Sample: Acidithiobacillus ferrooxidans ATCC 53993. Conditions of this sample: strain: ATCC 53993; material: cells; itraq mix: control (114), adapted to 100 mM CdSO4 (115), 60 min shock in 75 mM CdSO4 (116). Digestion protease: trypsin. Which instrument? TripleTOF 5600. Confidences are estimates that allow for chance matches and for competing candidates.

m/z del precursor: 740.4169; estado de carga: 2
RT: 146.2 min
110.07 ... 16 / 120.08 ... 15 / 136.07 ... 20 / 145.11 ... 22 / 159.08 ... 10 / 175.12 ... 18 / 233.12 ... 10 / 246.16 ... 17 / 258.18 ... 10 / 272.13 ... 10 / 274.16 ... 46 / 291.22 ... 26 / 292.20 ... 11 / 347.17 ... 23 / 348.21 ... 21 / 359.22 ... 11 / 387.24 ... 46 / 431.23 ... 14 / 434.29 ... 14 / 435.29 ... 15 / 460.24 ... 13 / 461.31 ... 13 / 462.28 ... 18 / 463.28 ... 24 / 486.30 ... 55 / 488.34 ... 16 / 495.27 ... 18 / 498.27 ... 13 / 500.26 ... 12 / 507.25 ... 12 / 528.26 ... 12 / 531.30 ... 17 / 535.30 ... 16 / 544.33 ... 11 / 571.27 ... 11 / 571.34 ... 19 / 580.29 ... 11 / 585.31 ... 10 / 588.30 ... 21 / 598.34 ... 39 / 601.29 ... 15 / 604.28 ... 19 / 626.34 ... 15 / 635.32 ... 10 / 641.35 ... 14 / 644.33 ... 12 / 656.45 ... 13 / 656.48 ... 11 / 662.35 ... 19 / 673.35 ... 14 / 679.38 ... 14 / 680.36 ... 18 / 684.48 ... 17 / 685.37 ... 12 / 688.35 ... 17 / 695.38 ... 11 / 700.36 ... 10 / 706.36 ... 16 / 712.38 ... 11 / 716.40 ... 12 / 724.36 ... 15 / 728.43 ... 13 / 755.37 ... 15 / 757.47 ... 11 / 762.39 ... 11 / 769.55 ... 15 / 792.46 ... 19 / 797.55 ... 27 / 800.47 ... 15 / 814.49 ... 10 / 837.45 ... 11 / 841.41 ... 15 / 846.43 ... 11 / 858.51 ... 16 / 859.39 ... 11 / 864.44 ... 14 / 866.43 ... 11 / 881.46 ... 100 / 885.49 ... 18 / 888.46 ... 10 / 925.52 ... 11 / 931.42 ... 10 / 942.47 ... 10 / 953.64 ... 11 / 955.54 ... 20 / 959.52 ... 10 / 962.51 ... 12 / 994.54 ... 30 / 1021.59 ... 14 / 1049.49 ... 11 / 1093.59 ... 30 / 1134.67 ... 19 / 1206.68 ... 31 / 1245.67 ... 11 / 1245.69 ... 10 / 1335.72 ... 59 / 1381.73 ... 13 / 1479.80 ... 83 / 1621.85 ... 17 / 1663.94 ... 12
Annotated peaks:
| m/z | ion |
|---|---|
| 175.12 | y1 +R |
| 881.46 | y7 |
| 994.54 | y8 +I |
| 1093.59 | y9 +V |
| 1206.68 | y10 +I |
| 274.16 | b1 +[+144.1021]-E |
| 387.24 | b2 +I |
| 486.30 | b3 +V |
| 580.29 | y4-H2O |
| 246.16 | a1 |
| 431.23 | int. PVSF |
| 120.08 | immonium F |
| 145.11 | whole tag |
Likeliest peptide: [+144.1021]-EIVIPVSFFER (confident, 99%)
Theoretical neutral mass: 1478.8255 Da | Mass error: -4.2 ppm | Matched intensity: 24% | From protein: N-carbamoylputrescine amidase (aguB, A0A2W1KDZ7) | Location: 81-91 | Taxon: Acidithiobacillus ferrooxidans | Observed mass: 1478.819 Da